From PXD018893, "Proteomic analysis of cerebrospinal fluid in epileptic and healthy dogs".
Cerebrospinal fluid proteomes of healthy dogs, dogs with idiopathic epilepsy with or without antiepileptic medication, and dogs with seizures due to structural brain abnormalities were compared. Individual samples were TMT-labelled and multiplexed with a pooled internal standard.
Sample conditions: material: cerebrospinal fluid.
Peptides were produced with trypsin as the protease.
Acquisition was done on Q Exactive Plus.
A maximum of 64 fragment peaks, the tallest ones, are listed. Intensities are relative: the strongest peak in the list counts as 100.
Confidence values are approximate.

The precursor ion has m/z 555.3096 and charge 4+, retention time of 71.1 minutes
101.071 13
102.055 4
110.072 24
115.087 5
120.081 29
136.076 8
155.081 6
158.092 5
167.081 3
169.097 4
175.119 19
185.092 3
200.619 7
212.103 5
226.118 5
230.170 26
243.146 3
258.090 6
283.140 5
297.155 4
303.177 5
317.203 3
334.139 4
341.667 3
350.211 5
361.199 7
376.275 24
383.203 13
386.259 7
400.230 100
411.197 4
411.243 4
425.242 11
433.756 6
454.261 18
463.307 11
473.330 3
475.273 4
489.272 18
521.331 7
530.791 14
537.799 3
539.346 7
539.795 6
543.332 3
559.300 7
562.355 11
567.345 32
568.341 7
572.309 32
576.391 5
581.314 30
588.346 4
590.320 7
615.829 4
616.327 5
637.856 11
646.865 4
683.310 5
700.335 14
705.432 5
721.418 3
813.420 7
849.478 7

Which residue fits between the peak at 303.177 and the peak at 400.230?
Gap: 97.053 | Match: proline (P) | Residue mass: 97.053

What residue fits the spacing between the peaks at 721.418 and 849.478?
The separation is 128.060, consistent with glutamine (Q) at residue mass 128.059.

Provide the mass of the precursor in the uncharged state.
By the relation M = (m/z − 1.00728) × 4, M is 2217.209 Da.

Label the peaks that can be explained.
y4 (400.230); b3 (567.345); b9-H2O++ (581.314); intact tag (230.170); imm(H) (110.072); y1 (175.119); b7++ (489.272); b2 (454.261); y7 (700.335); b8-H2O++ (530.791); y4-NH3 (383.203); imm(Q) (101.071); b6++ (425.242); b10-H2O++ (637.856); b9++ (590.320); b6 (849.478); y8 (813.420); a3 (539.346); y4++ (200.619); int PG (155.081); b8++ (539.795); y3 (303.177); y7-NH3 (683.310); int PGA (226.118); y1-NH3 (158.092); int PGQ (283.140); b10++ (646.865); int PGQQ (411.197); b1 (317.203); y7-H2O++ (341.667); b5 (721.418)

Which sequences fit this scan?
1. (tmt)-SHLPGQQTTLIIQGDPGAR | 0.99